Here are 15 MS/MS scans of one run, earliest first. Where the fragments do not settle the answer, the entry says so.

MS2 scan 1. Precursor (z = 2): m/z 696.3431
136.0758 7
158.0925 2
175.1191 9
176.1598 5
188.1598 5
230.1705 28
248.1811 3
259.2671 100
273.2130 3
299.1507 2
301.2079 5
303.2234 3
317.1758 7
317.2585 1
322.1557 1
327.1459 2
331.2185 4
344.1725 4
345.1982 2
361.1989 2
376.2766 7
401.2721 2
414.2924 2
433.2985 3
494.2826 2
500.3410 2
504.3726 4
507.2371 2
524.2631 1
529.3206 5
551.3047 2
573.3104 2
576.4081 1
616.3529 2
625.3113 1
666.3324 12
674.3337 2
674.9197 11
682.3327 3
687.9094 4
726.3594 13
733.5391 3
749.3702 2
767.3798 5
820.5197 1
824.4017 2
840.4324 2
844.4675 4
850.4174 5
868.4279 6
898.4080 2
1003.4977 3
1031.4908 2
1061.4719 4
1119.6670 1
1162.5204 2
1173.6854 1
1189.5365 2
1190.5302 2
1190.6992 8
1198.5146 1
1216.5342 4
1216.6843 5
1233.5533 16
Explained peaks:
mz,ion
230.17,tag ion
726.36,y5
666.33,b4
175.12,y1
136.08,immonium Y
868.43,b6
850.42,b6-H2O
767.38,b5
331.22,b1
344.17,y2-NH3
1061.47,y8
1003.50,a7
303.22,a1
1031.49,b7
840.43,a6
158.09,y1-NH3
898.41,y7
494.28,b2
551.30,b3
507.24,y3-NH3
361.20,y2
749.37,b5-H2O
524.26,y3
625.31,y4
Best match: [TMT6plex]-TYGN[Deamidated]TTYWR (99%)

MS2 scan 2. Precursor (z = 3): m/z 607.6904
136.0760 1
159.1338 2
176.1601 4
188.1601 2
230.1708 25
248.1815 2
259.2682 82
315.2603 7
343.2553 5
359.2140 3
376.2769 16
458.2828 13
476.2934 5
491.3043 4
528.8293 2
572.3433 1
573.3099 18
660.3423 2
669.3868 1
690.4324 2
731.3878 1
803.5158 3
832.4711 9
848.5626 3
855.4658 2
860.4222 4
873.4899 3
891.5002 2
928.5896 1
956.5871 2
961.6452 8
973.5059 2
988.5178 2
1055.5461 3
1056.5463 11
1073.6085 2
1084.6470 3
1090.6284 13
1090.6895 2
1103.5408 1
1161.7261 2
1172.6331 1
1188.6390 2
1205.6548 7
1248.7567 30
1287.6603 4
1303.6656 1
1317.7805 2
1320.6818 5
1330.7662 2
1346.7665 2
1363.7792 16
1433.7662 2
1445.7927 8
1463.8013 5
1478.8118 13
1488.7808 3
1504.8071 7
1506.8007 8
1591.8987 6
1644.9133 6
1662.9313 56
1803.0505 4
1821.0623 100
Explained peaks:
mz,ion
1821.06,precursor
1248.76,y7
230.17,tag ion
573.31,b3
376.28,y1
1363.78,y8
1478.81,y9
458.28,b2
1445.79,b9
961.65,y4
315.26,a1
343.26,b1
860.42,b6
491.30,y2
848.56,y3
1161.73,y6
1346.77,y8-NH3
1330.77,b8
660.34,b4
973.51,b7
1090.69,y5
Best match: [TMT6plex]-IN[Deamidated]N[Deamidated]SAELK[TMT6plex]DK[TMT6plex] (99%)

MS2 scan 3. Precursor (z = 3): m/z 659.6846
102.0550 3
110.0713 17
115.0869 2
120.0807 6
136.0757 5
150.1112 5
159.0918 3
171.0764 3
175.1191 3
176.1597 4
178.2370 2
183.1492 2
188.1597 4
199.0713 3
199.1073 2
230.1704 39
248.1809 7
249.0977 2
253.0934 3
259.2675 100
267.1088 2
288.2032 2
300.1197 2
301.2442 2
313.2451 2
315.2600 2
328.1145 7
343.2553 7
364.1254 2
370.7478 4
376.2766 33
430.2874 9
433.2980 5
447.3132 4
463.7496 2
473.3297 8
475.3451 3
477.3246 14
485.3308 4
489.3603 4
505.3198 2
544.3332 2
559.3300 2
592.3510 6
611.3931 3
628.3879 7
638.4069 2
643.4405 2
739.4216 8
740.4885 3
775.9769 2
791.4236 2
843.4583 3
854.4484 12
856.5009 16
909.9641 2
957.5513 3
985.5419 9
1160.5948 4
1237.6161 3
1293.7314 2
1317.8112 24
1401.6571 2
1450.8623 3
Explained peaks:
mz,ion
230.17,tag ion
376.28,y1
110.07,immonium H
856.50,b6
477.32,y2
854.45,y5
985.54,b7
430.29,b2
739.42,y4
628.39,b4
343.26,b1
592.35,y3
120.08,immonium F
957.55,a7
102.06,immonium E
315.26,a1
Best match: [TMT6plex]-LSPTIDEHDFN[Deamidated]TK[TMT6plex] isolated at M+1 (90%)

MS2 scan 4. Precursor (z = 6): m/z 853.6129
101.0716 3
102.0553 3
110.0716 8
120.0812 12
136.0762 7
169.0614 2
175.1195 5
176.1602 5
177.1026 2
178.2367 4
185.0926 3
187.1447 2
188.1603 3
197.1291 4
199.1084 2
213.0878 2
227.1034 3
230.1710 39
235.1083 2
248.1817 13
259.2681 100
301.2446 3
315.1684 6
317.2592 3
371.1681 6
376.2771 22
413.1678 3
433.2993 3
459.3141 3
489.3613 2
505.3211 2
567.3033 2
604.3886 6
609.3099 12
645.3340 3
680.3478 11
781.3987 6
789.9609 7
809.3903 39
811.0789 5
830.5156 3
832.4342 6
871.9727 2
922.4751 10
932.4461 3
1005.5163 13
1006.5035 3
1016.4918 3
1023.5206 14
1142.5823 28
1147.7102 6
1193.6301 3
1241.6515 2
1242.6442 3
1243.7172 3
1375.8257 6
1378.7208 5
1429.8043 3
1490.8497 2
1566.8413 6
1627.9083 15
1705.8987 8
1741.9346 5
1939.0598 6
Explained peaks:
mz,ion
230.17,tag ion
809.39,b5
376.28,y1
1627.91,y10
1023.52,b7
1005.52,b7-H2O
609.31,b3
120.08,immonium F
680.35,b4
922.48,b6
110.07,immonium H
136.08,immonium Y
1375.83,y8
781.40,a5
1147.71,y6
1939.06,y13
604.39,y3
101.07,immonium Q
102.06,immonium E
1193.63,b9
505.32,y2
871.97,y11++
1490.85,y9
Best match: [TMT6plex]-TYDAEITLGFSTTTEDQTGETVETK[TMT6plex]PVN[Deamidated]HDIDK[TMT6plex]ADVEK[TMT6plex] isolated at M+1 (80%); else [TMT6plex]-TYDAEITLGFSTTTEDQTGETVETK[TMT6plex]PVNHDIDK[TMT6plex]ADVEK[TMT6plex] isolated at M+2 (10%)

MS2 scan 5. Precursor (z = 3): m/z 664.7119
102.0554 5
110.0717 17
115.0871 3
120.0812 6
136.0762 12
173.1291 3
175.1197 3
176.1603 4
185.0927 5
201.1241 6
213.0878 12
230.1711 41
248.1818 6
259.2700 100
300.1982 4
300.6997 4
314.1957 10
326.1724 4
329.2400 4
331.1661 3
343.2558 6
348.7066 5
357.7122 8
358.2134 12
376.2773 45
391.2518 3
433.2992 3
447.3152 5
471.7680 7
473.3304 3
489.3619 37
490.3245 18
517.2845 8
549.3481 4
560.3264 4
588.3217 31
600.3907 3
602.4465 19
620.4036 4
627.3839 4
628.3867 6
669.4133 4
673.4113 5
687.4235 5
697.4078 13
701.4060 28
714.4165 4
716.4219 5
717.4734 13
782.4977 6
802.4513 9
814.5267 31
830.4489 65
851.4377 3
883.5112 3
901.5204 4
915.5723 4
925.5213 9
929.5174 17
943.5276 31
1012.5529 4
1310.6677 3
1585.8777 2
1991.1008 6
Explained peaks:
mz,ion
830.45,b6
376.28,y1
230.17,tag ion
489.36,y2
814.53,y5
588.32,b4
701.41,b5
602.45,y3
929.52,b7
717.47,y4
802.45,a6
517.28,b3
673.41,a5
102.06,immonium E
1012.55,b8-CH4SO
901.52,a7
326.17,int PDI
560.33,a4
915.57,y6
Best match: [TMT6plex]-EGTALEVM[Oxidation]TPDILK[TMT6plex] isolated at M+1 (99%)

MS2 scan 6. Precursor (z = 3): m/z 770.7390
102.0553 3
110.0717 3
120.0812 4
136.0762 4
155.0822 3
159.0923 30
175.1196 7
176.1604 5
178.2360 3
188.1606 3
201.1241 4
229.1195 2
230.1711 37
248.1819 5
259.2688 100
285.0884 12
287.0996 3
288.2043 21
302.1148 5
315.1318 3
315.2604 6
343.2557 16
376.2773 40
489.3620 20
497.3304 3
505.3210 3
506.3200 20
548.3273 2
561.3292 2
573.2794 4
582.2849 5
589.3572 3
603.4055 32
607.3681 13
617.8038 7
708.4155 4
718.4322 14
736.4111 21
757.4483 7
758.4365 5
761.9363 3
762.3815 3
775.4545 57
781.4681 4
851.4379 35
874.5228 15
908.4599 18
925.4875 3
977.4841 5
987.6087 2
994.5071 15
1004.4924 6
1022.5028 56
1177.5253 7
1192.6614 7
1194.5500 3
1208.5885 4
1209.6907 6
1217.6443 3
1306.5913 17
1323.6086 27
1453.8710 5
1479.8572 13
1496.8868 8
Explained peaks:
mz,ion
775.45,y5
1022.50,b7
376.28,y1
230.17,tag ion
851.44,b5
603.41,y3
159.09,immonium W
1323.61,b9
736.41,b4
489.36,y2
506.32,b2
908.46,b6
1306.59,b9-NH3
343.26,b1
874.52,y6
994.51,a7
718.43,y4
607.37,b3
315.26,a1
1004.49,b7-H2O
302.11,int WD
201.12,int DL-CO
1208.59,b8
136.08,immonium Y
708.42,a4
589.36,b3-H2O
287.10,int DGN
102.06,immonium E
987.61,y7
229.12,int DL
Best match: [TMT6plex]-LYTEDGNWDLVGN[Deamidated]NLK[TMT6plex] (95%)

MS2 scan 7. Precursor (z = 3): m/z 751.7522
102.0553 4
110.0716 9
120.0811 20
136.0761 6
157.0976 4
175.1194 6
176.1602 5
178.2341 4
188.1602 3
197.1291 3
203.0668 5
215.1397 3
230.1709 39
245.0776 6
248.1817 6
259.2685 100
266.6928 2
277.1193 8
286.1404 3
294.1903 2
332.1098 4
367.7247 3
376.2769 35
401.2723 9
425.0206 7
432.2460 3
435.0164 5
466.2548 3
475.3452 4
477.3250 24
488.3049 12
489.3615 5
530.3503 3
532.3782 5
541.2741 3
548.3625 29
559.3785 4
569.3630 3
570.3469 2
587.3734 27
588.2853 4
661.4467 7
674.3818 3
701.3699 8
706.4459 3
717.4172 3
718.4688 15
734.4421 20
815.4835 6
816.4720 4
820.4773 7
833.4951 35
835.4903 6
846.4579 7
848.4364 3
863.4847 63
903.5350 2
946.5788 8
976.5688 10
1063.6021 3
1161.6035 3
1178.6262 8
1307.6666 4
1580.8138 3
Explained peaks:
mz,ion
230.17,tag ion
376.28,y1
120.08,immonium F
701.37,b5
489.36,y2
588.29,b4
102.06,immonium E
848.44,b6
903.54,y6
Best match: [TMT6plex]-GDDAIFAATGVTDGELLK[TMT6plex] isolated at M+2 (50%)

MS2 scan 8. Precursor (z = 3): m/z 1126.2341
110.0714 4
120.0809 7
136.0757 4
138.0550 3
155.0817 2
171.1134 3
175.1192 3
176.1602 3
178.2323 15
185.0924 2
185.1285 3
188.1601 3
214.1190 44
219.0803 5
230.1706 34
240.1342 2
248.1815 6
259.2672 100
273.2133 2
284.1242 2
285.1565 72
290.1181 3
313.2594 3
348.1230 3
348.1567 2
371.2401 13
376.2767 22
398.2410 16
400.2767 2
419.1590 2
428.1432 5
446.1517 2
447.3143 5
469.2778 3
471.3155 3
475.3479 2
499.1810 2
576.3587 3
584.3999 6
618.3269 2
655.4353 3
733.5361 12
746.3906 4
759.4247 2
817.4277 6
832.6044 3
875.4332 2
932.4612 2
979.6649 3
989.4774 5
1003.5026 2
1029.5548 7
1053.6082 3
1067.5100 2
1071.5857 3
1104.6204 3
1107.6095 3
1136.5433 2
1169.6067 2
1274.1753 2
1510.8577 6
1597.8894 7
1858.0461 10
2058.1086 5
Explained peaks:
mz,ion
230.17,tag ion
376.28,y1
120.08,immonium F
817.43,b6
989.48,b8
447.31,y2
746.39,b5
136.08,immonium Y
576.36,y3
1104.62,y8
932.46,b7
1136.54,b9
273.21,a1
618.33,b4
Best match: [TMT6plex]-ATESQAN[Deamidated]GFVIVFDPTDSYGTEQIEAK[TMT6plex] (90%)

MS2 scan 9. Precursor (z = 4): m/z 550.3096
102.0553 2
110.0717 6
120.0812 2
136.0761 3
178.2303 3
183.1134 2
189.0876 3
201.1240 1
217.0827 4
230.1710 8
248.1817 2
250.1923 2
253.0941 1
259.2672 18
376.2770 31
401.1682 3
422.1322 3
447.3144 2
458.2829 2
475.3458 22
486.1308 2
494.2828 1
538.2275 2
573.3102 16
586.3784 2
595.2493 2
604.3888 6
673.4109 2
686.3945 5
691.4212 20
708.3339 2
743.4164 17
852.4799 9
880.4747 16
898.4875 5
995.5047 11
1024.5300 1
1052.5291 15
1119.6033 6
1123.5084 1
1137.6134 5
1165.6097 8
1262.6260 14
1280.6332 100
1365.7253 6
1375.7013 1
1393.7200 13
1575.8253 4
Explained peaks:
mz,ion
1280.63,b10
376.28,y1
475.35,y2
691.42,y4
743.42,b5
880.47,b6
573.31,b3
1052.53,b8
1262.63,b10-H2O
1393.72,b11
995.50,b7
852.48,a6
1165.61,b9
230.17,tag ion
1365.73,a11
604.39,y3
110.07,immonium H
1137.61,a9
686.39,b4
217.08,int SE
1575.83,b13-H2O
189.09,int SE-CO
401.17,int DDIG
183.11,int IS-H2O
458.28,b2
673.41,y4-H2O
102.06,immonium E
586.38,y3-H2O
201.12,int IS
253.09,int HN[Deamidated]
1024.53,a8
1375.70,b11-H2O
Best match: [TMT6plex]-LDDIGHN[Deamidated]GLDLISEVK[TMT6plex] isolated at M+1 (90%)

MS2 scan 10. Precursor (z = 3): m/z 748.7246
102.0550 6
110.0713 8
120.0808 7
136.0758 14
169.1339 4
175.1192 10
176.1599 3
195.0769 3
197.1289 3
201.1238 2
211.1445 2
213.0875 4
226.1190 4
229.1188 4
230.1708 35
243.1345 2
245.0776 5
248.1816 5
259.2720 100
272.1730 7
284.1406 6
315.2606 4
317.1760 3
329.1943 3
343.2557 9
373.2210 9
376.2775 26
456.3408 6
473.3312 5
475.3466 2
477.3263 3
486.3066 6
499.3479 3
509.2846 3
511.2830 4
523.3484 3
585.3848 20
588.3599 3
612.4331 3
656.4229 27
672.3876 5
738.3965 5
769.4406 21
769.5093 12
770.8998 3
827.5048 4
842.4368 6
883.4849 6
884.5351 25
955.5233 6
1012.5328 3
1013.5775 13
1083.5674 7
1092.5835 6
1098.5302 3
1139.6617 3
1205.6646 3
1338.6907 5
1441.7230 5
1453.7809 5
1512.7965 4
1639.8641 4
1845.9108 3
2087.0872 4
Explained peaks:
mz,ion
230.17,tag ion
656.42,b4
884.54,b6
769.44,y6
585.38,b3
1013.58,b7
769.51,b5
175.12,y1
373.22,y3
343.26,b1
272.17,y2
1083.57,y9
486.31,y4
456.34,b2
883.48,y7
102.06,immonium E
672.39,y5
315.26,a1
1012.53,y8
Best match: [TMT6plex]-LIEALDEM[Oxidation]AENPWITPR isolated at M+1 (99%)

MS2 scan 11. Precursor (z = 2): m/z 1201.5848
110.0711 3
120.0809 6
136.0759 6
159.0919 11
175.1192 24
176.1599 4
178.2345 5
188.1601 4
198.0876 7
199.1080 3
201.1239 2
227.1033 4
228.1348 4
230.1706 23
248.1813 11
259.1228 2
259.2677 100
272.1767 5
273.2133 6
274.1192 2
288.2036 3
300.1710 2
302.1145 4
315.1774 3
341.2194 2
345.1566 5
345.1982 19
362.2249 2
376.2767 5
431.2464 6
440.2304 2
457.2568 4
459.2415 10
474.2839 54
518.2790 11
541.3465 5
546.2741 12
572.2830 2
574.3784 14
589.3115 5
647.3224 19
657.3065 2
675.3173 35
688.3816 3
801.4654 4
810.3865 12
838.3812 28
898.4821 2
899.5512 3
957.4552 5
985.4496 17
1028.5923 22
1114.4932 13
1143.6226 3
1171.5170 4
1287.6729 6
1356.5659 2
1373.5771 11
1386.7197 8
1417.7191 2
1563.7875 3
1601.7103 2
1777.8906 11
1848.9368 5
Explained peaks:
mz,ion
474.28,y3
675.32,b4
838.38,b5
175.12,y1
230.17,tag ion
1028.59,y8
345.20,b1
647.32,a4
985.45,b6
1114.49,b7
810.39,a5
546.27,b3
518.28,a3
159.09,immonium W
1373.58,b10
459.24,b2
136.08,immonium Y
1287.67,y11
431.25,a2
120.08,immonium F
957.46,a6
272.18,int WL-CO
589.31,y4
228.13,int LN
302.11,int DW
457.26,y3-NH3
1171.52,b8
801.47,y6
288.20,y2
1143.62,y9
1563.79,y13
688.38,y5
657.31,b4-H2O
898.48,y7-NH3
274.12,int DW-CO
572.28,y4-NH3
300.17,int WL
341.22,int LNL
Best match: [TMT6plex]-DNSEYFEGSDLNLVDWLR isolated at M+1 (99%)

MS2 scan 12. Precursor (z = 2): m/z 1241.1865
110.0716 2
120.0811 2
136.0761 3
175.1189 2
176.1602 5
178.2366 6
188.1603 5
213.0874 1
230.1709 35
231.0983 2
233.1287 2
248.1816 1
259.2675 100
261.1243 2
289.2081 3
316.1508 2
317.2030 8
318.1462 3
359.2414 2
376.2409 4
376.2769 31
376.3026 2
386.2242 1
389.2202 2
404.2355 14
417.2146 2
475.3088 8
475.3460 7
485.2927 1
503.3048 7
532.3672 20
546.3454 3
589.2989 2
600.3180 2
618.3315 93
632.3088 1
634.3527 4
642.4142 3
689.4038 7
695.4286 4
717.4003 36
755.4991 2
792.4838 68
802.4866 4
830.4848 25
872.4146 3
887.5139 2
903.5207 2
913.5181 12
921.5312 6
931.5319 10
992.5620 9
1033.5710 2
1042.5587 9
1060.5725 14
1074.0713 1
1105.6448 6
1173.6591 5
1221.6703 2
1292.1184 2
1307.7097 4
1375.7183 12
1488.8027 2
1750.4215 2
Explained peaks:
mz,ion
618.33,b4
792.48,y5
717.40,b5
230.17,tag ion
376.28,y1
830.48,b6
532.37,y3
404.24,b2
1060.57,b8
1375.72,b11
913.52,b7-H2O
931.53,b7
1042.56,b8-H2O
992.56,y7
475.31,a3
317.20,b1
503.30,b3
689.40,a5
475.35,y2
1105.64,y8
921.53,y6
1173.66,b9
376.24,a2
1307.71,y10
802.49,a6
695.43,y4
318.15,int PYG
289.21,a1
136.08,immonium Y
233.13,int PY-CO
903.52,y6-H2O
316.15,int LSD
261.12,int PY
1488.80,b12
231.10,int TE
600.32,b4-H2O
417.21,int PYGV
1074.07,y18-NH3++
213.09,int TE-H2O
485.29,b3-H2O
386.22,b2-H2O
Best match: [TMT6plex]-SSVDVLTELSDIAEPYGVK[TMT6plex] isolated at M+1 (99%)

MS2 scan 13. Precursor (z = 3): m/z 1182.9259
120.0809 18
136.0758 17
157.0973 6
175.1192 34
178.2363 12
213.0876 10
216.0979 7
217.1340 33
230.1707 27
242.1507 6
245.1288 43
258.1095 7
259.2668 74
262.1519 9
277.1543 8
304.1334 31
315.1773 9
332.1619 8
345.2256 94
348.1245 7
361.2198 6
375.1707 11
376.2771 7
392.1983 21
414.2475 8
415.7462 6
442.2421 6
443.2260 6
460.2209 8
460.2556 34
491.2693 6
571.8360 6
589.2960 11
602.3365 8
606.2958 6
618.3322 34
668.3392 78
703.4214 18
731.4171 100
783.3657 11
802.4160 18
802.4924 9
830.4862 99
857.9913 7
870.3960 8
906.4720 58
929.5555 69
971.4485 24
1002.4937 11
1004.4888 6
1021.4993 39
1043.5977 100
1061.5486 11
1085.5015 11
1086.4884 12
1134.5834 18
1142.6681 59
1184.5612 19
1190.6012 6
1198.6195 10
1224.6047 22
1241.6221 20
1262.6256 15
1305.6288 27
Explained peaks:
mz,ion
731.42,b5
1043.60,b8
830.49,b6
668.34,y6
929.56,b7
1142.67,b9
245.13,y2-NH3
175.12,y1
618.33,b4
230.17,tag ion
971.45,y9
392.20,int PFF
1184.56,y11
120.08,immonium F
703.42,a5
136.08,immonium Y
783.37,y7
262.15,y2
802.49,a6
870.40,y8
216.10,int NT
491.27,int VPFF
606.30,int PFFVN[Deamidated]
361.22,y3
Best match: [TMT6plex]-TETGLVVNVPFFVN[Deamidated]EGDTLVVNTSDGSYVSR isolated at M+1 (60%); else [TMT6plex]-TETGLVVNVPFFVN[Deamidated]EGDTLVVN[Deamidated]TSDGSYVSR (20%)

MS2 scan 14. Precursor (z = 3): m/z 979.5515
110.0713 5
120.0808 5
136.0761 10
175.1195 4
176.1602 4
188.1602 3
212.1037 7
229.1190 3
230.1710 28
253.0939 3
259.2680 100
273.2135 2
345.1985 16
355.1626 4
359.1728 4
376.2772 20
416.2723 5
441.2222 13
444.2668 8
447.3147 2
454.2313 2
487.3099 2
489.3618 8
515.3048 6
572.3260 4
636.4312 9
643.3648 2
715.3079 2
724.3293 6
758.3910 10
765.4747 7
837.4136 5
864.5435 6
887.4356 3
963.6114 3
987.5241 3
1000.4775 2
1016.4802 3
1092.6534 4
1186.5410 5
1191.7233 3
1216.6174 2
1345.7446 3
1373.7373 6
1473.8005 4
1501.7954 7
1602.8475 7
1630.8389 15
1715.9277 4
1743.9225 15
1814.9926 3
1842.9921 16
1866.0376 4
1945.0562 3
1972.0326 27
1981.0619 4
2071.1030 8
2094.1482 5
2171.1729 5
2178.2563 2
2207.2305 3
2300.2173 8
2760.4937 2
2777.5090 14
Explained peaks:
mz,ion
230.17,tag ion
1972.03,b14
376.28,y1
1842.99,b13
345.20,b1
1743.92,b12
1630.84,b11
758.39,b6
636.43,y3
2071.10,b15
489.36,y2
444.27,b2
1501.80,b10
1602.85,a11
765.47,y4
515.30,b3
864.54,y5
1373.74,b9
416.27,a2
120.08,immonium F
1092.65,y7
1715.93,a12
1473.80,a10
572.33,b4
229.12,int VE
963.61,y6
1016.48,b8
1345.74,a9
887.44,b7
1814.99,a13
1191.72,y8
487.31,a3
643.36,b5
Best match: [TMT6plex]-DVAGADEEK[TMT6plex]QELVEVVEFLK[TMT6plex] isolated at M+2 (99%)

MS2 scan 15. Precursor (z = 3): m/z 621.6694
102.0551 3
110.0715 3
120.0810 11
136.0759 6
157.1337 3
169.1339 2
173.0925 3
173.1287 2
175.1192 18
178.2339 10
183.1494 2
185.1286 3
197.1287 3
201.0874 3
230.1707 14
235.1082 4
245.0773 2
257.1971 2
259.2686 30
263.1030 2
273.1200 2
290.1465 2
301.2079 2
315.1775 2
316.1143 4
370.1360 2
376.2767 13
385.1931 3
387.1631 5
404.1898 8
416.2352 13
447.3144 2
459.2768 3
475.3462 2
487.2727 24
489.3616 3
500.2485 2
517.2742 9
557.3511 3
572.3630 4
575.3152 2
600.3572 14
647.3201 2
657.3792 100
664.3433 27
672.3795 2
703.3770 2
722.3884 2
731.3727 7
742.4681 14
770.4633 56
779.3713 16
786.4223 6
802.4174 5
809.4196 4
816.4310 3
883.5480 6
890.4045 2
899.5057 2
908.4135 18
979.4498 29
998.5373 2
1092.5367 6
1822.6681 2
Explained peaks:
mz,ion
657.38,b5
770.46,b6
979.45,y8
664.34,y5
487.27,b3
908.41,y7
175.12,y1
779.37,y6
742.47,a6
230.17,tag ion
600.36,b4
416.24,b2
120.08,immonium F
517.27,y4
404.19,y3
1092.54,y9
883.55,b7
387.16,y3-NH3
316.11,int AED
235.11,int DF-CO
572.36,a4
102.06,immonium E
201.09,int AE
157.13,int AI-CO
173.09,int AE-CO
185.13,int AI
459.28,a3
245.08,int ED
290.15,y2
890.40,y7-H2O
263.10,int DF
647.32,y5-NH3
273.12,y2-NH3
301.21,b1
500.25,y4-NH3
Best match: [TMT6plex]-ADAIGLLAEDFLNDR isolated at M+1 (99%)

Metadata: Origin (species): Bacillus subtilis PY79. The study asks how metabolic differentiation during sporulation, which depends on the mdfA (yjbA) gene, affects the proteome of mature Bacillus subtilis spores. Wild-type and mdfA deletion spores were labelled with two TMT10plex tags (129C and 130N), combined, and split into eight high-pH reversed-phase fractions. Spores lysed in 8 M urea, reduced with TCEP, alkylated with chloroacetamide, digested with LysC and trypsin, C18 desalted, TMT10plex labelled, high-pH reversed-phase fractionated into 8 fractions; nano-UPLC C18 with Orbitrap Fusion Lumos HCD data-dependent acquisition. The sample: strain: PY79; material: mature spores; extract: high pH reversed-phase peptide fraction; fraction: 3. Proteolysis: trypsin.